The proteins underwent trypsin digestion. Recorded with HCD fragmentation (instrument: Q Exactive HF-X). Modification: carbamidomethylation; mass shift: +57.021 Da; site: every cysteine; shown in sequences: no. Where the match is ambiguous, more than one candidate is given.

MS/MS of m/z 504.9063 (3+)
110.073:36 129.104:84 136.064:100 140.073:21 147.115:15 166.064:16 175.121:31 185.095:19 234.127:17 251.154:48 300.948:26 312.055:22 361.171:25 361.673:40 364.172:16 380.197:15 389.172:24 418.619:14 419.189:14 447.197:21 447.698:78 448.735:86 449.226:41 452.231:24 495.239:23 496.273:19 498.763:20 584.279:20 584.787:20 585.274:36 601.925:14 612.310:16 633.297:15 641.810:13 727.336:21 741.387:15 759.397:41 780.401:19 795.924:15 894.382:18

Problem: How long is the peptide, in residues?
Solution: Peptide length = 13 residues.

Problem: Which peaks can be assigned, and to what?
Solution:
175.12  y1 +R
612.31  y4 +HYH
727.34  y5 +D
364.17  y5 2+
449.23  y7 2+ +AV
498.76  y8 2+ +V
584.79  y10 2+ +GD
641.81  y11 2+ +N
633.30  y11-NH3 2+
110.07  immonium H

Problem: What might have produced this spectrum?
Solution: ETNGDVAVDHYHR, 0.99